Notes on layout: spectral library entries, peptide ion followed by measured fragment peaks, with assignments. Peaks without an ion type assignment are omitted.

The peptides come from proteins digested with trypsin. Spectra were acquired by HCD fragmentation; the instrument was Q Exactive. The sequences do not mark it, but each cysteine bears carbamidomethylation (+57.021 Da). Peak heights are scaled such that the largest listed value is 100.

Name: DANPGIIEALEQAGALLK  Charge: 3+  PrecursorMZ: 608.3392
130.086	35	y1-NH3
147.113	52	y1
159.077	72	a2
187.071	54	b2
268.166	41	int PGI
301.114	31	b3
501.339	72	y5
568.271	35	b6
572.377	81	y6
581.330	32	int PGIIEA
683.409	38	y7-NH3
700.438	73	y7
829.480	100	y8
881.445	51	b9
942.563	35	y9
Confidence in the match: 0.90

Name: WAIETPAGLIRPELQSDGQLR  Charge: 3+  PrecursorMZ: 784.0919
175.119	5	y1
185.128	3	int AI
230.129	17	a2
243.133	6	int IE
258.124	40	b2
344.181	3	int IET
371.207	7	b3
473.283	12	y4
500.247	4	b4
583.284	4	b5-H2O
601.299	3	b5
706.387	3	y12(2+)
778.417	5	precursor-NH3(3+)
791.443	6	y14(2+)
826.959	6	y15(2+)
875.484	100	y16(2+)
926.008	41	y17(2+)
981.526	8	y18-H2O(2+)
990.529	53	y18(2+)
1038.568	3	y19-NH3(2+)
1047.072	45	y19(2+)
1082.590	19	y20(2+)
Confidence in the match: 0.99

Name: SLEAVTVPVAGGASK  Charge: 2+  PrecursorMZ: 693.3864
129.102	13	y1-H2O
147.112	6	y1
169.133	7	int VP-CO
173.092	5	int EA-CO
173.128	40	a2
197.128	6	int VP
201.087	10	int EA
201.123	41	b2
228.134	5	int VAG
254.149	7	int AVT-H2O
272.160	5	int AVT
330.166	27	b3
383.191	12	b4-H2O
401.203	38	b4
419.224	7	y5
472.279	6	a5
482.260	10	b5-H2O
490.261	10	y6
500.271	9	b5
583.310	19	b6-H2O
686.383	100	y8
785.450	23	y9
886.500	69	y10
985.569	24	y11
1056.604	16	y12
1185.654	6	y13
Confidence in the match: 0.99